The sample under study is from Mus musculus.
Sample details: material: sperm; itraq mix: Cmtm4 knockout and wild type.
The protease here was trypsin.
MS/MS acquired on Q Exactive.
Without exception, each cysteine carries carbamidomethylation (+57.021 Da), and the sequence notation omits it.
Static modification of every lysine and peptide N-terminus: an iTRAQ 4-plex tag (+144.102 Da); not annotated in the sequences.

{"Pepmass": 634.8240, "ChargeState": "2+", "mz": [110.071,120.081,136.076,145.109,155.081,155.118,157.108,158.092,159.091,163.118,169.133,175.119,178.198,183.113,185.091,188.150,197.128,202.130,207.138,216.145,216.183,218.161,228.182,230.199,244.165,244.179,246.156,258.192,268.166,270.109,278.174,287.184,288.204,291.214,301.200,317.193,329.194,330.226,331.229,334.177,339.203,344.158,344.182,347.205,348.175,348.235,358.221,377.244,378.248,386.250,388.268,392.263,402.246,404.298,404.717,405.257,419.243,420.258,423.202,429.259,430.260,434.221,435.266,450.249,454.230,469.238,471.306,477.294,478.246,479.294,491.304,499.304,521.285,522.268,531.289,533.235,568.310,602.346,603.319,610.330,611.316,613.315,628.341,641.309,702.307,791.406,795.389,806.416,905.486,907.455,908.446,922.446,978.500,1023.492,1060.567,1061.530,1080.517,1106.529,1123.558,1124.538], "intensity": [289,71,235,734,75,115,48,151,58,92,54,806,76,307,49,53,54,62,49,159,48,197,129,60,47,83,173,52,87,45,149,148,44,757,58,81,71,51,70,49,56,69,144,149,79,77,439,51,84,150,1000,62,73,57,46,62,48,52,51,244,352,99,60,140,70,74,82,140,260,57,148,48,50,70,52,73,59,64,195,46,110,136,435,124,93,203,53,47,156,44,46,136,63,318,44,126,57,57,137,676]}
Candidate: TTMYPGIADR
Confidence in the match: tentative
Other candidates: TTMYPGLADR - tentative
I/L variants: identical fragment masses.
Precursor neutral mass: 1267.633 Da
Fragment matches for the first candidate:
m/z 136.076: immonium Y
m/z 145.109: intact tag
m/z 157.108: y1-H2O
m/z 158.092: y1-NH3
m/z 175.119: y1
m/z 218.161: a1
m/z 246.156: b1
m/z 268.166: int. PGI
m/z 329.194: b2-H2O
m/z 339.203: int. PGIA
m/z 344.158: y3-NH3
m/z 347.205: b2
m/z 450.249: a3
m/z 454.230: int. PGIAD
m/z 478.246: b3
m/z 531.289: y5
m/z 610.330: y6-H2O
m/z 611.316: y6-NH3
m/z 613.315: a4
m/z 628.341: y6
m/z 641.309: b4
m/z 791.406: y7
m/z 795.389: b6
m/z 922.446: y8
m/z 1023.492: y9